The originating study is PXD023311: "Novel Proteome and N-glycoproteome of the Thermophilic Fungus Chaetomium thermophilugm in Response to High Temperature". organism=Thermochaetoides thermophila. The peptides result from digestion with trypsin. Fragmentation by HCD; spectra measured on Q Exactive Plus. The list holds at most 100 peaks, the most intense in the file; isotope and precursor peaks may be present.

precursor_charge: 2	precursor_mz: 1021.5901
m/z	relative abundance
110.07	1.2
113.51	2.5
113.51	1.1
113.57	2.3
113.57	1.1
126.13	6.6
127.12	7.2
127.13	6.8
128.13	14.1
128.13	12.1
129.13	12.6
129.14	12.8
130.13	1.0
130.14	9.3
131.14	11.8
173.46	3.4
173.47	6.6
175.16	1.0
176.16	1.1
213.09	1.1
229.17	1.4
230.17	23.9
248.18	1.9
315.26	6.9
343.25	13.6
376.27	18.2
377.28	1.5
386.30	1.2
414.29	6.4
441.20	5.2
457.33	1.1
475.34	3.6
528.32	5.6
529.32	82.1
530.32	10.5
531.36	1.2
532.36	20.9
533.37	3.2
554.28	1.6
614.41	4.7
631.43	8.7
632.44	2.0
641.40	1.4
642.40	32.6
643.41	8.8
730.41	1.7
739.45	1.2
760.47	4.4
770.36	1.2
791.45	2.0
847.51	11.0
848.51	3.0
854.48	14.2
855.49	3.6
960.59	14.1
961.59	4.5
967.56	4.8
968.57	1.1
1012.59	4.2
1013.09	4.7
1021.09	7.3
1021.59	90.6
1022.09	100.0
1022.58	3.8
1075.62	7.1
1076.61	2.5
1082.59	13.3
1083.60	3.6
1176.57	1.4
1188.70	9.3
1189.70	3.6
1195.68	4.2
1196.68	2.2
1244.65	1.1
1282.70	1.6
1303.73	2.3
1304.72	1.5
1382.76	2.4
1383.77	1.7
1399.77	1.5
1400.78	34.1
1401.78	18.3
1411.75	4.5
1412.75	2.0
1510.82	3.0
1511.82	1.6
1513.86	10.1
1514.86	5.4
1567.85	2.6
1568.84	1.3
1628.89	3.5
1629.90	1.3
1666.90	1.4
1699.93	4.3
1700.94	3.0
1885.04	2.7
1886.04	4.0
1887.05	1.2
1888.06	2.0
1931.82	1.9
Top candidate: [+229.1629]-IADIPDIDISEVGVK[+229.1629]
Assignment confidence: 99%
Modifications: a TMT 6/10/11-plex tag on the N-terminus and a TMT 6/10/11-plex tag on K15; Theoretical neutral mass: 2041.1713 Da; Precursor mass error: -2.8 ppm; Explained intensity: 93%; Backbone bonds with an ion: 14 of 14; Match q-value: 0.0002; Protein's organism: Chaetomium thermophilum; Observed mass: 2041.166 Da
Marked peaks: 376.27 y1; 475.34 y2; 532.36 y3; 631.43 y4; 760.47 y5; 847.51 y6; 960.59 y7; 1075.62 y8; 1188.70 y9; 1303.73 y10; 1400.78 y11; 1513.86 y12; 1628.89 y13; 1699.93 y14; 343.25 b1; 414.29 b2; 529.32 b3; 642.40 b4; 739.45 b5; 854.48 b6; 967.56 b7; 1082.59 b8; 1195.68 b9; 1282.70 b10; 1411.75 b11; 1510.82 b12; 1567.85 b13; 1666.90 b14; 457.33 y2-H2O; 614.41 y4-NH3; 1382.76 y11-H2O; 315.26 a1; 386.30 a2; 1012.59 prec-H2O^2+; 1021.59 prec^2+; 213.09 PD internal; 441.20 DIPD internal; 554.28 PDIDI internal; 230.17 intact tag; 126.13 reporter; 127.12 reporter; 127.13 reporter; 128.13 reporter; 128.13 reporter; 129.13 reporter; 129.14 reporter; 130.13 reporter; 130.14 reporter; 131.14 reporter; 377.28 y1 iso1; 530.32 b3 iso1; 533.37 y3 iso1; 632.44 y4 iso1; 643.41 b4 iso1; 848.51 y6 iso1; 855.49 b6 iso1; 961.59 y7 iso1; 968.57 b7 iso1; 1013.09 prec-H2O^2+ iso1; 1022.09 prec^2+ iso1; 1022.58 prec^2+ iso2; 1076.61 y8 iso1; 1083.60 b8 iso1; 1189.70 y9 iso1; 1196.68 b9 iso1; 1304.72 y10 iso1; 1383.77 y11-H2O iso1; 1401.78 y11 iso1; 1412.75 b11 iso1; 1511.82 b12 iso1; 1514.86 y12 iso1; 1568.84 b13 iso1; 1629.90 y13 iso1; 1700.94 y14 iso1